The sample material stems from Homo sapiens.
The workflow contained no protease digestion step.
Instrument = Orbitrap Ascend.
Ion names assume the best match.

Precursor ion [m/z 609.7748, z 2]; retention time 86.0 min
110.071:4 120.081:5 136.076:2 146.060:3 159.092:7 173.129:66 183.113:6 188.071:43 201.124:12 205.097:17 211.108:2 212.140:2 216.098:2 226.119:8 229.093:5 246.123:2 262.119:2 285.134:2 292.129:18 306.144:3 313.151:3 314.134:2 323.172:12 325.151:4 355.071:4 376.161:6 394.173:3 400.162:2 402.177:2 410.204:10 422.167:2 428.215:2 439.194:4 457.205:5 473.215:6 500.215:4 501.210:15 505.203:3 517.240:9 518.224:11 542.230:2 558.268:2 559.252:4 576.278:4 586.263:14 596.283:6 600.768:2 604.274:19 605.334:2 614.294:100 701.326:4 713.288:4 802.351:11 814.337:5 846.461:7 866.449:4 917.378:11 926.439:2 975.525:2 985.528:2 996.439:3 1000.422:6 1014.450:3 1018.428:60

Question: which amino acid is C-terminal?
W, that is, tryptophan.

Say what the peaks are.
[(205.097, "y1 +W"), (306.144, "y2 +T"), (518.224, "y4 +PD"), (802.351, "y6 +FH"), (917.378, "y7 +D"), (1018.428, "y8 +T"), (201.124, "b2 +SI"), (701.326, "b6"), (457.205, "b8 2+ +PD"), (1014.450, "b9 +T"), (500.215, "y4-H2O"), (1000.422, "y8-H2O"), (183.113, "b2-H2O"), (996.439, "b9-H2O"), (173.129, "a2"), (600.768, "prec-H2O 2+"), (314.134, "PDT internal"), (400.162, "DFH internal"), (501.210, "TDFH internal"), (110.071, "immonium H"), (120.081, "immonium F"), (159.092, "immonium W")]

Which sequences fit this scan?
SITDFHPDTW - 0.99
Apparently also in the isolation window: EVNNFPPQSW [z=2] - y2 292.129, y4 517.240, b5 604.274, y5 614.294, b8 926.439